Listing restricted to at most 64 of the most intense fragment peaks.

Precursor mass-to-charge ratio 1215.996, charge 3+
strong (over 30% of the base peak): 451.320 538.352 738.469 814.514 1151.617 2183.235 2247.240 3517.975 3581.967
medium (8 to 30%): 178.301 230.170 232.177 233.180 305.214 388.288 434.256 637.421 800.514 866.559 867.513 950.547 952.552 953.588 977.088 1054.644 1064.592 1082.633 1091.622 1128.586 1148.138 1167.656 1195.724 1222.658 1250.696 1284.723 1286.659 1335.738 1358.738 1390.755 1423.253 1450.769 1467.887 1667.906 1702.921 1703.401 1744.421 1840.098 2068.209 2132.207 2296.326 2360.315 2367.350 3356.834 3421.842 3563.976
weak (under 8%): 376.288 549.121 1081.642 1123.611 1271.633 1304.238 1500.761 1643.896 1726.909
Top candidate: (tmtpro)-EK(tmtpro)SELK(tmtpro)M(ox)EIDDLASNM(ox)ETVSK(tmtpro) (prob. 99%)
Modified residues: a TMTpro tag on the N-terminus, a TMTpro tag on K2, a TMTpro tag on K6, oxidation on M7, oxidation on M16 and a TMTpro tag on K21 | Chemical formula: C131[13C]28H269N29[15N]8O53S2 | Cleavages seen: 16 of 20 | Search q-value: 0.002 | Protein: Myosin-4 (Myh4, Q5SX39) | Location: 1224-1244 | Species: Mus musculus | Measured neutral mass: 3644.966 Da | Residues whose order the peaks leave open: M7-E8, I9-D10, A13-S14, N15-M16
Peak annotations:
305.21  tag ion
434.26  b1
451.32  y1
538.35  y2
637.42  y3
738.47  y4
814.51  b6++
866.56  b2
867.51  y5
950.55  y6-CH4SO
952.55  b8++
953.59  b3
1054.64  a4
1064.59  y7-CH4SO
1082.63  b4
1128.59  y7
1151.62  y8-CH4SO
1195.72  b5
1222.66  y9-CH4SO
1250.70  b14-H2O++
1286.66  y9
1335.74  y10-CH4SO
1450.77  y11-CH4SO
1840.10  b8-CH4SO
2068.21  b10-CH4SO
2132.21  b10
2183.24  b11-CH4SO
2247.24  b11
2296.33  b12-CH4SO
2360.32  b12
2367.35  b13-CH4SO

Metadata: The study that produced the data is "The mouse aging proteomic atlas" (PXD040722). Derived from Mus musculus. Experimental condition: strain: C57BL/6J; genotype: wild type; mixed in run: ages 6, 15, 24 and 30 months. Digestion enzyme: trypsin. For these measurements the instrument was Orbitrap Fusion Lumos.